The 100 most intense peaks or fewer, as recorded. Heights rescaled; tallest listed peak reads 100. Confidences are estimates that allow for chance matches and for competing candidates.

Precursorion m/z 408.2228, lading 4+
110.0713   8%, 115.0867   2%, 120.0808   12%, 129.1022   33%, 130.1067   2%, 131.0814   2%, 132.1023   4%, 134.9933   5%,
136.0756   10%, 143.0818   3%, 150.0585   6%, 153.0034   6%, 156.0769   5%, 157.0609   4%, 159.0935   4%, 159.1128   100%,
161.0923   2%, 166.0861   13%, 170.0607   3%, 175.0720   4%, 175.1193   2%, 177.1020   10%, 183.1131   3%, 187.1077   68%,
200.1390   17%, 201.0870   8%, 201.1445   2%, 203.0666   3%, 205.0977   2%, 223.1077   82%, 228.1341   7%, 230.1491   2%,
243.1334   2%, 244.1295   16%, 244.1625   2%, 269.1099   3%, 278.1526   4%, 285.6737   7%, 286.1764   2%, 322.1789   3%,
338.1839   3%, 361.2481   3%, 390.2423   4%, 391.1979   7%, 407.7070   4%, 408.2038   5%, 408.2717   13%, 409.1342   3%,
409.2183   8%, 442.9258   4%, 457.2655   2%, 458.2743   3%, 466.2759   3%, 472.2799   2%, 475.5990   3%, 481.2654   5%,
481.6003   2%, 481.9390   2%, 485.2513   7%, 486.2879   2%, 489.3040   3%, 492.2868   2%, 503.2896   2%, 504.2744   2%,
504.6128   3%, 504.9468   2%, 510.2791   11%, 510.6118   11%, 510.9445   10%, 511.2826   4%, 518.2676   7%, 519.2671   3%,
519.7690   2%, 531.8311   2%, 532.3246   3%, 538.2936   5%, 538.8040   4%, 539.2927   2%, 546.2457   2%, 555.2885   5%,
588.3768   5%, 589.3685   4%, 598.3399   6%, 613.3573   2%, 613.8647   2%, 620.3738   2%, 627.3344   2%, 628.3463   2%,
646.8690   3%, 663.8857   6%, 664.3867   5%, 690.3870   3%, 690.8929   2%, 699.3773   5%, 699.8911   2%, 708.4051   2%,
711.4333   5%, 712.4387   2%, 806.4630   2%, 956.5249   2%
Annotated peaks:
imm(Y): 136.0756
y1: 150.0585
imm(W): 159.0935
a2: 161.0923
y2: 278.1526
y10+++: 442.9258
y11+++: 481.2654
y11+++ 13C: 481.6003
y11+++ 13C2: 481.9390
y4: 492.2868
y12+++: 510.2791
y12+++ 13C: 510.6118
y12+++ 13C2: 510.9445
y12+++ 13C3: 511.2826
y8++: 531.8311
y9++: 613.3573
y9++ 13C: 613.8647
y5: 620.3738
y10++: 663.8857
y10++ 13C: 664.3867
y6: 806.4630
Top hit: TSDTYKKWKLTKM
Certainty: highly likely, 90%
PTMs: none
Chemical formula: C74H120N18O21S
Calculated mass: 1628.8596 Da
Precursor mass error: +1.5 ppm
Explained intensity: 14%
Cleavages seen: 10 of 12
From protein: Calpain-2 catalytic subunit (CAPN2, P17655)
Protein positions: 349-361
Neutral mass: 1628.862 Da
Order not shown by the fragments: L10-T11

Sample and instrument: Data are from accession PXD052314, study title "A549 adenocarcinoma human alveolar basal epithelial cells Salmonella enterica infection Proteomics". Species in the dataset: Escherichia coli and Homo sapiens. Sample details: strain: A549; material: cells. Digestion: none; peptides measured without protease treatment. MS/MS on Orbitrap Exploris 480, fragmentation by HCD.